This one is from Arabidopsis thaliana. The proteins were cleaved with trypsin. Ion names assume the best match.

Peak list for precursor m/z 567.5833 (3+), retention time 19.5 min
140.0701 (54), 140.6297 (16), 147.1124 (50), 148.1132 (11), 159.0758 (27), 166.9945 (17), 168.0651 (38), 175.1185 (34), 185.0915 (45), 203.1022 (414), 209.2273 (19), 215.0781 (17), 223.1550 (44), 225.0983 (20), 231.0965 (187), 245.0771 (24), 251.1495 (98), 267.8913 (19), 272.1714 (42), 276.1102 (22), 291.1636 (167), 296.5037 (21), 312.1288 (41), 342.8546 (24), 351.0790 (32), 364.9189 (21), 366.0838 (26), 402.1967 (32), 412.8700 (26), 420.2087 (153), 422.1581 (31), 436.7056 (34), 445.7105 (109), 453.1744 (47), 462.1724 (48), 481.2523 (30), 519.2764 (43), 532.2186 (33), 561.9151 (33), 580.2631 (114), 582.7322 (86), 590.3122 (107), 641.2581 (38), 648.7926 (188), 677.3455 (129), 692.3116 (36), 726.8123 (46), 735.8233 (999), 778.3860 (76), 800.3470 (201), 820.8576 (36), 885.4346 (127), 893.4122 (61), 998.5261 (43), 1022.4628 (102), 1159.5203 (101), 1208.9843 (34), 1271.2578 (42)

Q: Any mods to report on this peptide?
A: The answer is no.

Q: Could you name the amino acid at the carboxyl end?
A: Lysine, K.

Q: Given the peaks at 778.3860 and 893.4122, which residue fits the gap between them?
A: Here the gap is 115.0262, a match for aspartate (D) with its residue mass of 115.0269.

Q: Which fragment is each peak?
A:
| m/z | ion |
|---|---|
| 147.11 | y1 +K |
| 291.16 | y3 +SG |
| 420.21 | y4 +E |
| 519.28 | y5 +V |
| 590.31 | y6 +A |
| 677.35 | y7 +S |
| 778.39 | y8 +T |
| 893.41 | y9 +D |
| 1022.46 | y10 +E |
| 1159.52 | y11 +H |
| 580.26 | y11 2+ |
| 648.79 | y12 2+ +H |
| 692.31 | y13 2+ +S |
| 735.82 | y14 2+ +S |
| 800.35 | y15 2+ +E |
| 231.10 | b2 +TE |
| 462.17 | b8 2+ |
| 402.20 | y4-H2O |
| 726.81 | y14-H2O 2+ |
| 453.17 | b8-H2O 2+ |
| 582.73 | b11-H2O 2+ |
| 203.10 | a2 |
| 159.08 | SA internal |
| 225.10 | SH internal |
| 245.08 | ED internal |
| 312.13 | SSH internal |

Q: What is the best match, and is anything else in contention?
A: TESSHHEDTSAVESGK
Certainty: 99%

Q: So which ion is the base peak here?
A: m/z 735.8233, ion y14 2+, the last 14 residues (SSHHEDTSAVESGK), charge 2+.

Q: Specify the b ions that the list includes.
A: b2 and b8.

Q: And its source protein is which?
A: Kinesin-like protein KIN-5D (KIN5D, Q9LZU5), residues 829 to 844; it is shared, with other genes numbering 4.

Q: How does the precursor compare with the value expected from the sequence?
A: m/z calculated: 567.5835. Resulting error: -0.3 ppm.